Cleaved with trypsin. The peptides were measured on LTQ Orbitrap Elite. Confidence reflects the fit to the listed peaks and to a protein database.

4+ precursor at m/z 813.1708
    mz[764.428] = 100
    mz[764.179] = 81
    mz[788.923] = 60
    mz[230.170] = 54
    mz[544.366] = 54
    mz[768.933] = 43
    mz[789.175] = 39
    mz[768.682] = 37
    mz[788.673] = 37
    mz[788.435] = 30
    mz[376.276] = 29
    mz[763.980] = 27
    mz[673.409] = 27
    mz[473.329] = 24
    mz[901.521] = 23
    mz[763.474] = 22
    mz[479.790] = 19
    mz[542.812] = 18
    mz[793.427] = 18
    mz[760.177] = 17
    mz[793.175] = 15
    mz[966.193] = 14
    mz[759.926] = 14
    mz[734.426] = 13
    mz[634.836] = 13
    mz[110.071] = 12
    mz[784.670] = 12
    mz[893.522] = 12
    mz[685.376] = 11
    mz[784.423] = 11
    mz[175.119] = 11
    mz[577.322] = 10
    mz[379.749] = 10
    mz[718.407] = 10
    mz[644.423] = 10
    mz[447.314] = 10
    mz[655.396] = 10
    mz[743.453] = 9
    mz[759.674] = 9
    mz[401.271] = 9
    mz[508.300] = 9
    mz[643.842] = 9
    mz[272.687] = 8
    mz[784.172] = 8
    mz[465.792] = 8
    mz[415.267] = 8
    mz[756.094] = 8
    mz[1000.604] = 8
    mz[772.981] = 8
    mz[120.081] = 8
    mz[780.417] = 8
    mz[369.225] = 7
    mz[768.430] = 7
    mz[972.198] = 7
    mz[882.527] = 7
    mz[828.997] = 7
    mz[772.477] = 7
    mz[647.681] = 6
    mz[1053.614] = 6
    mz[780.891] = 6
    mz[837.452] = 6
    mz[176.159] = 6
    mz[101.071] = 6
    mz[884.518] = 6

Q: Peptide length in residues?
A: 21 amino acid residues.

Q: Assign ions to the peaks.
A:
  376.28 y1+
  447.31 y2+
  544.37 y3+
  272.69 y3++
  673.41 y4+
  788.44 y5+
  901.52 y6+
  829.00 y11++
  893.52 y12++
  379.75 b3++
  415.27 b4++
  479.79 b5++
  508.30 b6++
  655.40 y4-H2O+
  884.52 y12-H2O++
  542.81 b7-H3PO4++
  788.67 parent-H3PO4++++
  230.17 tag ion
  788.92 parent-H3PO4++++ 13C
  789.18 parent-H3PO4++++ 13C2

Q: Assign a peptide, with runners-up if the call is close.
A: [TMT6plex]-K[TMT6plex]GNAEGS[Phospho]S[Phospho]DEEGK[TMT6plex]LVIDEPAK[TMT6plex]
Confidence: very strong, 99%